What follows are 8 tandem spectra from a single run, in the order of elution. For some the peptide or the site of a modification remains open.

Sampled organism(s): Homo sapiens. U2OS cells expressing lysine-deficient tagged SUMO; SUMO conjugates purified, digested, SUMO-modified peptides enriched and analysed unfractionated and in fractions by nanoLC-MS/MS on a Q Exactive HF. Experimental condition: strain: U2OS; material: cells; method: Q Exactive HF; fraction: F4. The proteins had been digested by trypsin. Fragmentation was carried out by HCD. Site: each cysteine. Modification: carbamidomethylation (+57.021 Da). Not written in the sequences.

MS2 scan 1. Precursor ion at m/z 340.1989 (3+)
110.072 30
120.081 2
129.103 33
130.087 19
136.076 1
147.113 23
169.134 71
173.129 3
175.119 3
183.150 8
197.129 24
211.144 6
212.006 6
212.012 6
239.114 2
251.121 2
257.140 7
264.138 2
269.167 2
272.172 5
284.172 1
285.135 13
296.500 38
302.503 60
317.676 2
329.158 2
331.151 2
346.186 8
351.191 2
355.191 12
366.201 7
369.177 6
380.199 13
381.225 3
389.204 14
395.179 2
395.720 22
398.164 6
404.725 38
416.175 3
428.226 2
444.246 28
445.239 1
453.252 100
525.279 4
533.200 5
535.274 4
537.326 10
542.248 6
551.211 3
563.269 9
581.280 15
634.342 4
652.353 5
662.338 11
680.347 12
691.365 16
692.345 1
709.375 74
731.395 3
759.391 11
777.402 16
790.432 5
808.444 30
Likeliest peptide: LPVGDRPHK
Estimated confidence: almost certain, 99%
Alternatives: n/a
Peaks accounted for: 110.072: imm(H); 129.103: y1-H2O; 130.087: y1-NH3; 147.113: y1; 169.134: PV-CO internal; 183.150: a2; 197.129: PV internal; 211.144: b2; 269.167: y4++; 284.172: y2; 302.503: y8+++; 317.676: y5-H2O++; 329.158: GDR internal; 346.186: y6-H2O++; 355.191: y6++; 369.177: PVGD internal; 381.225: y3; 395.720: y7-H2O++; 404.725: y7++; 428.226: b8-NH3++; 444.246: y8-H2O++; 453.252: y8++; 525.279: PVGDR internal; 537.326: y4; 634.342: y5-H2O; 652.353: y5; 691.365: y6-H2O; 692.345: y6-NH3; 709.375: y6; 790.432: y7-H2O; 808.444: y7

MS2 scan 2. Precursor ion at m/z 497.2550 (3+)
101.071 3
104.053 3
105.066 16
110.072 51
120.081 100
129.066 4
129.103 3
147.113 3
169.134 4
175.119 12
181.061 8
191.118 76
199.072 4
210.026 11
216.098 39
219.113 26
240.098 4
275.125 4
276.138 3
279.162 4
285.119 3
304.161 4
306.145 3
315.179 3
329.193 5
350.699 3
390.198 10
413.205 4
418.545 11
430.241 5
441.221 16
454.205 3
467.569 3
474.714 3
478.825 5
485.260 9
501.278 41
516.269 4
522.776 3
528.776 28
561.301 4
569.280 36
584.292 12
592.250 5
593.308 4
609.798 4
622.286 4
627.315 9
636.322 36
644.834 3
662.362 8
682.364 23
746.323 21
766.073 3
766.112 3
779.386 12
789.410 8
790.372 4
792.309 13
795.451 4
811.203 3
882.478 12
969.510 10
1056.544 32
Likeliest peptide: AFSQSSSLIQHER
Estimated confidence: more likely than not, 70%
Alternatives: AFSQSSSLIQHQ(+0.98)R, less likely, 20%
Different peptides fit this precursor.
Peaks accounted for, assuming the first: 101.071: imm(Q); 110.072: imm(H); 120.081: imm(F); 175.119: y1; 191.118: a2; 216.098: SQ internal; 219.113: b2; 276.138: y4-H2O++; 304.161: y2; 306.145: b3; 441.221: y3; 485.260: y8++; 528.776: y9++; 569.280: y4; 584.292: y10-NH3++; 627.315: y11-H2O++; 636.322: y11++; 682.364: y5; 790.372: b8-H2O; 795.451: y6; 882.478: y7; 969.510: y8; 1056.544: y9

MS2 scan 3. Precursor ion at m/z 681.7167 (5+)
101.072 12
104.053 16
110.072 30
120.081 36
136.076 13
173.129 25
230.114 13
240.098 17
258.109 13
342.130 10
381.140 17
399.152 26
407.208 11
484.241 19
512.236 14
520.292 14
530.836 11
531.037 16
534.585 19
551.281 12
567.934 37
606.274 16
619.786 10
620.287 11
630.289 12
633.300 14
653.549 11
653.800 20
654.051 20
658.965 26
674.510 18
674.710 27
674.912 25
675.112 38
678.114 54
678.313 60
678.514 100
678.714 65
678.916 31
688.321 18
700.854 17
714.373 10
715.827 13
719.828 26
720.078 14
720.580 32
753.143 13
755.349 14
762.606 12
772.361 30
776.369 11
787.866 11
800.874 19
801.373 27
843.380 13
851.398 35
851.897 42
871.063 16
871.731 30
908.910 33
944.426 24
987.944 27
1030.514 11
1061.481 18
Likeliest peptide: QETGIAGHPTYQFSAN(+0.98)TGPAHYMTEGHLTMR
Estimated confidence: highly likely, 90%
Alternatives: n/a
Peaks accounted for: 101.072: a1; 104.053: imm(M); 110.072: imm(H); 120.081: imm(F); 136.076: imm(Y); 230.114: a2; 240.098: b2-H2O; 258.109: b2; 342.130: b3-NH3; 399.152: b4-NH3; 407.208: y3; 512.236: b5-NH3; 520.292: y4; 567.934: y15+++; 606.274: y16+++; 619.786: y10++; 620.287: y10++ isotope; 633.300: b12-H2O++; 658.965: y18+++; 678.114: p-H2O^5; 678.313: p-NH3^5; 678.514: p-NH3^5 isotope; 678.714: p-NH3^5 2nd isotope; 678.916: p-NH3^5 3rd isotope; 688.321: y11++; 714.373: y6; 772.361: y13++; 776.369: b8-H2O; 800.874: y14++; 801.373: y14++ isotope; 843.380: b16-H2O++; 851.398: y15++; 851.897: p++++; 871.063: y23+++; 908.910: y16++; 944.426: y17++; 987.944: y18++; 1061.481: y19++

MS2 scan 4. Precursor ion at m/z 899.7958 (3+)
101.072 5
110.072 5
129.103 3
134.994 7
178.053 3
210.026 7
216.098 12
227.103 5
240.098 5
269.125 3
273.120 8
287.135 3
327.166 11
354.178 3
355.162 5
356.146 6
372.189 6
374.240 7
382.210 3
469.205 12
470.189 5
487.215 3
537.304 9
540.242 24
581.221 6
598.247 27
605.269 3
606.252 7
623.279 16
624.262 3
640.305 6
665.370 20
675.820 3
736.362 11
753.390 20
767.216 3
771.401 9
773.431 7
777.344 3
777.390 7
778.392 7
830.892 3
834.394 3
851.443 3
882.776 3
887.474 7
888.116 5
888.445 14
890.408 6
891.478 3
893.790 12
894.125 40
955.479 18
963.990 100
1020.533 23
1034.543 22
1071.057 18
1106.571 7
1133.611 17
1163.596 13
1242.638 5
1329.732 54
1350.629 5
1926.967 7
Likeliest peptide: QSGVNATLPEENQPVVFNHVYNIK
Estimated confidence: almost certain, 99%
Alternatives: n/a
Peaks accounted for: 101.072: a1; 110.072: imm(H); 129.103: y1-H2O; 216.098: b2; 227.103: PE internal; 269.125: NAT-H2O internal; 273.120: b3; 287.135: NAT internal; 354.178: b4-H2O; 355.162: b4-NH3; 356.146: PEE internal; 372.189: b4; 374.240: y3; 469.205: b5-NH3; 470.189: PEEN internal; 537.304: y4; 540.242: b6-NH3; 598.247: PEENQ internal; 640.305: b7-H2O; 665.370: y11++; 753.390: b8-H2O; 771.401: b8; 773.431: y6; 887.474: y7; 893.790: p-H2O+++; 894.125: p-NH3+++; 955.479: y16-NH3++; 963.990: y16++; 1020.533: y17++; 1034.543: y8; 1071.057: y18++; 1106.571: y19++; 1133.611: y9; 1163.596: y20++; 1329.732: y11; 1350.629: b13-H2O; 1926.967: y16

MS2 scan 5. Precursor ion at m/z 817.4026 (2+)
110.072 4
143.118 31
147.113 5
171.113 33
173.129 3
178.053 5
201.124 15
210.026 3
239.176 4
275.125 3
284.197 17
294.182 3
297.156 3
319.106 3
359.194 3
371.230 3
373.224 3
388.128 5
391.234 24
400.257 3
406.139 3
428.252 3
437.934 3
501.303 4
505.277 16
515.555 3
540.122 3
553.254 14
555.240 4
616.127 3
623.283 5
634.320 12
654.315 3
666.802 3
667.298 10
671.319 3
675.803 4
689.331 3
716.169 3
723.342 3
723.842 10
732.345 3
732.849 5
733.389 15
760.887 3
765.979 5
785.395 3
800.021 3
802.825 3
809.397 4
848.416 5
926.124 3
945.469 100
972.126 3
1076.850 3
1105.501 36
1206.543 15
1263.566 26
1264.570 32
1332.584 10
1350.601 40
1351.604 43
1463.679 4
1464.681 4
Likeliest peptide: GILSGTCPDVENPFK
Estimated confidence: almost certain, 99%
Alternatives: n/a
Peaks accounted for: 143.118: a2; 147.113: y1; 171.113: b2; 173.129: LS-CO internal; 201.124: LS internal; 284.197: b3; 294.182: y2; 319.106: GTC internal; 359.194: LSGT internal; 371.230: b4; 373.224: y3-H2O; 391.234: y3; 400.257: a5; 406.139: SGTC internal; 428.252: b5; 505.277: y4; 553.254: y9++; 555.240: PDVEN internal; 623.283: y11-H2O++; 634.320: y5; 666.802: y12-H2O++; 671.319: b7-H2O; 675.803: y12++; 689.331: b7; 723.342: y13-H2O++; 732.345: y13++; 732.849: y13++ isotope; 733.389: y6; 848.416: y7; 945.469: y8; 1105.501: y9; 1206.543: y10; 1263.566: y11; 1264.570: y11 isotope; 1332.584: y12-H2O; 1350.601: y12; 1351.604: y12 isotope; 1463.679: y13; 1464.681: y13 isotope

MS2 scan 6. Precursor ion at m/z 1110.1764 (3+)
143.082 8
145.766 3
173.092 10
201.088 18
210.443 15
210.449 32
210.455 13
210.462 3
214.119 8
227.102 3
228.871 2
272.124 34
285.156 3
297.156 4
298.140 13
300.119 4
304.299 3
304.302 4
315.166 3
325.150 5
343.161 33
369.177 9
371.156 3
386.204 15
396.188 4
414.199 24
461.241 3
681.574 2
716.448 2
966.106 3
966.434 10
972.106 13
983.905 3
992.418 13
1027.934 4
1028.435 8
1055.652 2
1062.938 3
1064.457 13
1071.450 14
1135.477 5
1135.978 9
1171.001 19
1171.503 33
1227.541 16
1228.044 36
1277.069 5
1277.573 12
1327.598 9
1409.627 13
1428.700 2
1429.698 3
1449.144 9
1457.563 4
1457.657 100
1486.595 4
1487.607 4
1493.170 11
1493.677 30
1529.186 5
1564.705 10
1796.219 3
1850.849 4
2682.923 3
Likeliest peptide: AEAAAPYTVLAQSAPREDGYSDASGFGYCFR with an M+1 precursor
Estimated confidence: highly likely, 90%
Alternatives: n/a
Peaks accounted for: 143.082: AA internal; 173.092: a2; 201.088: b2; 214.119: AAA internal; 272.124: b3; 315.166: a4; 325.150: b4-H2O; 343.161: b4; 386.204: a5; 396.188: b5-H2O; 414.199: b5; 461.241: PYTV internal; 983.905: y17-NH3++; 992.418: y17++; 1027.934: y18++; 1028.435: y18++ isotope; 1062.938: y19-NH3++; 1064.457: y9; 1071.450: y19++; 1135.477: y20++; 1135.978: y20++ isotope; 1171.001: y21++; 1171.503: y21++ isotope; 1227.541: y22++; 1228.044: y22++ isotope; 1277.069: y23++; 1277.573: y23++ isotope; 1327.598: y24++; 1449.144: y26-NH3++; 1457.657: y26++; 1486.595: y13; 1487.607: y13 isotope; 1493.170: y27++; 1493.677: y27++ isotope

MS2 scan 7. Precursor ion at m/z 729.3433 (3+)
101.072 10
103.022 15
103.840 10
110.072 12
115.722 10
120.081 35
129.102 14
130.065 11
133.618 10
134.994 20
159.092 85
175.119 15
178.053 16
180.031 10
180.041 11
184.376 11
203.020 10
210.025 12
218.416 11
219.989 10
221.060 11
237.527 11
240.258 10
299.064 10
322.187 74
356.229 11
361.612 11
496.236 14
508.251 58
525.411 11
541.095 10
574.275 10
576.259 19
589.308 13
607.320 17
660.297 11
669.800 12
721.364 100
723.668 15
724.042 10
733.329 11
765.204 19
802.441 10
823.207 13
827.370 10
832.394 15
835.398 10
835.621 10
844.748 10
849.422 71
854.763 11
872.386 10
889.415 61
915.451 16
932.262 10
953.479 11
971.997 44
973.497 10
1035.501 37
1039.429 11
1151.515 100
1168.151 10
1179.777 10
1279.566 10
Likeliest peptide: IGFRN(+0.98)DANFDWQNVADFR
Estimated confidence: more likely than not, 80%
Alternatives: IGFRNDAN(+0.98)FDWQNVADFR, less likely, 15%
Too few site-determining ions to place the modification firmly.
Peaks accounted for, assuming the first: 101.072: imm(Q); 120.081: imm(F); 159.092: imm(W); 175.119: y1; 322.187: y2; 508.251: y4; 576.259: b10++; 589.308: b5; 607.320: y5; 660.297: b11-H2O++; 721.364: y6; 723.668: p-NH3+++; 733.329: b12++; 832.394: y7-NH3; 849.422: y7; 872.386: b8-NH3; 889.415: b8; 1035.501: y8; 1151.515: b10

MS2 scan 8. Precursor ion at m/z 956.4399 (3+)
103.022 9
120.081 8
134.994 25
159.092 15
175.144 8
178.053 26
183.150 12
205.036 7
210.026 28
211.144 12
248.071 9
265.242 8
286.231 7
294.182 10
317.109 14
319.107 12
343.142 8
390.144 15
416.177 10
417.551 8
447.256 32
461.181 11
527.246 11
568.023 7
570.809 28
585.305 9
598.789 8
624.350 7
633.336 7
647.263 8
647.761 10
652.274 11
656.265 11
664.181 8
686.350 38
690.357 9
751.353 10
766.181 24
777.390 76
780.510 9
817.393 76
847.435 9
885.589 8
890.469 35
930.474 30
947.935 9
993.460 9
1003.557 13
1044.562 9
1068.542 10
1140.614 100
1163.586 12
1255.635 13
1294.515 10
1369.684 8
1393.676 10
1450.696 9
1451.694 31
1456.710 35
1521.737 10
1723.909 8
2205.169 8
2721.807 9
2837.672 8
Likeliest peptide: WSSYQNQTDNSVSNDPLLMTQYFK with an M+1 precursor
Estimated confidence: highly likely, 85%
Alternatives: n/a
Peaks accounted for: 120.081: imm(F); 159.092: imm(W); 294.182: y2; 317.109: DNS internal; 343.142: b3-H2O; 416.177: DNSV internal; 570.809: y9++; 585.305: y4; 652.274: b5; 686.350: y5; 817.393: y6; 930.474: y7; 1140.614: y9; 1255.635: y10; 1294.515: b11-NH3; 1369.684: y11; 1456.710: y12